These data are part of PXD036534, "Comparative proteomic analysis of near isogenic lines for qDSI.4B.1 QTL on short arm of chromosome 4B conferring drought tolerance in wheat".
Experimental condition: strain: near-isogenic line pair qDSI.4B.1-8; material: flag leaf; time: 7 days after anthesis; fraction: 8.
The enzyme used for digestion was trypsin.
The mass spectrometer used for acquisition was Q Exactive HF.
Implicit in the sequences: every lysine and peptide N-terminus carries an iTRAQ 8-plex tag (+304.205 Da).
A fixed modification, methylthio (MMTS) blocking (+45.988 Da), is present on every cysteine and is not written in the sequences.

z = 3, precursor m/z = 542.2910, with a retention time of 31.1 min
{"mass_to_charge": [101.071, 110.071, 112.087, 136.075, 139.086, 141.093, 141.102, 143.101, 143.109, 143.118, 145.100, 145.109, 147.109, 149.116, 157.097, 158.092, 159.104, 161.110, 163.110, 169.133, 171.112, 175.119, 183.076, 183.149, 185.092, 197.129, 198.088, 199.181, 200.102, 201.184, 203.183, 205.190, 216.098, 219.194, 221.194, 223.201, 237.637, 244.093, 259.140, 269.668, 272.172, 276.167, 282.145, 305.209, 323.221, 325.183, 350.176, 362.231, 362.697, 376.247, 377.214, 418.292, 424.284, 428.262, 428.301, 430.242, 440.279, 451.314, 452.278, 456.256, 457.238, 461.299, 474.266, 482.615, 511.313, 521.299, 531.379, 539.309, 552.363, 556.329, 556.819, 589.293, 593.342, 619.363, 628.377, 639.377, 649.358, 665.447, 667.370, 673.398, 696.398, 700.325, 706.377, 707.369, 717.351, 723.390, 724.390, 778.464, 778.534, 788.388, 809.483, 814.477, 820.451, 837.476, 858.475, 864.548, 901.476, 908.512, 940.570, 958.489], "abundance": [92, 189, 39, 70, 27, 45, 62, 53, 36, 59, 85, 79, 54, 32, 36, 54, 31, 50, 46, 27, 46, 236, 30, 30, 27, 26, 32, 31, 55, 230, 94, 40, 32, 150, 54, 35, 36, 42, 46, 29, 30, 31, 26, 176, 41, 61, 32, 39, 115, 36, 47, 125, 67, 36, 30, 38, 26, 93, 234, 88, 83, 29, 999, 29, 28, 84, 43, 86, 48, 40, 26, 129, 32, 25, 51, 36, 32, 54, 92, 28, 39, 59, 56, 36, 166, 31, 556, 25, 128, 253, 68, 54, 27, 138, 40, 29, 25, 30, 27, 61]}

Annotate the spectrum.
175.119 → y1
276.167 → y2
377.214 → y3
474.266 → y4
237.637 → y4^2
589.293 → y5
717.351 → y6
788.388 → y7
901.476 → y8
958.489 → y9
452.278 → b1
539.309 → b2
667.370 → b3
724.390 → b4
837.476 → b5
908.512 → b6
158.092 → y1-NH3
259.140 → y2-NH3
456.256 → y4-H2O
457.238 → y4-NH3
700.325 → y6-NH3
350.176 → y6-H2O^2
521.299 → b2-H2O
649.358 → b3-H2O
706.377 → b4-H2O
707.369 → b4-NH3
820.451 → b5-NH3
424.284 → a1
511.313 → a2
639.377 → a3
696.398 → a4
809.483 → a5
143.118 → int. GL-CO
171.112 → int. GL
198.088 → int. SQ-H2O
200.102 → int. AQ
216.098 → int. SQ
244.093 → int. QD
101.071 → immonium Q
112.087 → immonium R-NH3

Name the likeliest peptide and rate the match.
FSQGLAQDPTTR
Estimated confidence: 99%

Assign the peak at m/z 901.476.
You are looking at y8 at m/z 901.476, which corresponds to the last 8 residues (LAQDPTTR), charge 1+.

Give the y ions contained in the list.
y1, y2, y3, y4, y5, y6, y7, y8 and y9.

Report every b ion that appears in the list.
b1, b2, b3, b4, b5 and b6.

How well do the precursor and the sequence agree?
With a calculated m/z of 542.2914, the error comes to -0.7 ppm.